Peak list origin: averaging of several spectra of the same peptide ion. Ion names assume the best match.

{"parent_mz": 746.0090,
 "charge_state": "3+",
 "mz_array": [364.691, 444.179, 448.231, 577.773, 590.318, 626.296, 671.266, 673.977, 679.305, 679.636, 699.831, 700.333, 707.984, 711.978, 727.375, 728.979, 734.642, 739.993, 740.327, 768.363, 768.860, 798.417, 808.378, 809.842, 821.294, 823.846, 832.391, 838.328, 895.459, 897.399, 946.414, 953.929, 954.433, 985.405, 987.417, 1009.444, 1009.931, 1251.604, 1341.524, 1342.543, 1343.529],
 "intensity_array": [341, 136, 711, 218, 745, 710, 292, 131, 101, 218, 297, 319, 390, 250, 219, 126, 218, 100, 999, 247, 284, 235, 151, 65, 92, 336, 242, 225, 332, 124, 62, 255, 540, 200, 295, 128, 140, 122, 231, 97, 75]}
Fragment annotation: 590.318 [y6], 727.375 [y7], 798.417 [y8], 895.459 [y9], 448.231 [y9++], 577.773 [y12++], 1251.604 [y13], 626.296 [y13++], 699.831 [y14++], 768.363 [y15++], 832.391 [y16++], 953.929 [y18++], 707.984 [y20+++], 444.179 [b4], 838.328 [b7], 985.405 [b8], 1341.524 [b12], 671.266 [b12++], 823.846 [b15++], 1009.444 [y19-NH3++], 821.294 [b7-NH3], 739.993 [parent-H2O+++], 740.327 [parent-NH3+++], 700.333 [y14++ isotope], 768.860 [y15++ isotope], 954.433 [y18++ isotope], 1009.931 [y19-NH3++ isotope], 1342.543 [b12 isotope], 1343.529 [b12 2nd isotope]
Peptide matches:
* NSQNEQHFPGSDPAHGSATVR - 99%
Modifications: none | Formula: C92H138N32O34 | Monoisotopic mass: 2235.0053 Da | Residues the ladder does not order: S2-Q3, G10-D12, G16-R21

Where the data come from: Species of origin: Zea mays. Fragmentation was carried out by CID.